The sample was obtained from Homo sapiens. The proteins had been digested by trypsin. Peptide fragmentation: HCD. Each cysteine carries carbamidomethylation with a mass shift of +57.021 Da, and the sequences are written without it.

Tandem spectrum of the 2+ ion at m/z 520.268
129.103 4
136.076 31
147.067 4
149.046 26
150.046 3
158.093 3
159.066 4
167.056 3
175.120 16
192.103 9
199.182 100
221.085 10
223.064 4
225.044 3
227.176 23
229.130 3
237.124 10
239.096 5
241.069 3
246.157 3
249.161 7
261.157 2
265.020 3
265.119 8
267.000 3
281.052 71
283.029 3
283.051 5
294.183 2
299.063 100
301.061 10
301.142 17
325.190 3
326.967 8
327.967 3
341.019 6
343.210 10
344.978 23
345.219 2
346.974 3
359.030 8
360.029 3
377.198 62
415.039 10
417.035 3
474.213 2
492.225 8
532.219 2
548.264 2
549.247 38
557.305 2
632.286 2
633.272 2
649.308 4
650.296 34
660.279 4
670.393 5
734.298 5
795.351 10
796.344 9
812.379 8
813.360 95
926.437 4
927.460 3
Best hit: LIYTGN(+0.98)MAR [high, 99%]
PTMs: deamidation on N6
Molecular formula: C45H74N12O14S
Intensity explained: 52%
Cleavages seen: 8 of 8
Observed mass: 1038.521 Da
Peak assignments: 136.076 -> imm Y | 158.093 -> y1-NH3 | 175.120 -> y1 | 199.182 -> a2 | 227.176 -> b2 | 229.130 -> y2-NH3 | 237.124 -> internal-YT-CO | 246.157 -> y2 | 265.119 -> internal-YT | 377.198 -> y3 | 474.213 -> y4-H2O | 492.225 -> y4 | 532.219 -> y5-NH3 | 549.247 -> y5 | 632.286 -> y6-H2O | 633.272 -> y6-NH3 | 650.296 -> y6 | 795.351 -> y7-H2O | 813.360 -> y7 | 926.437 -> y8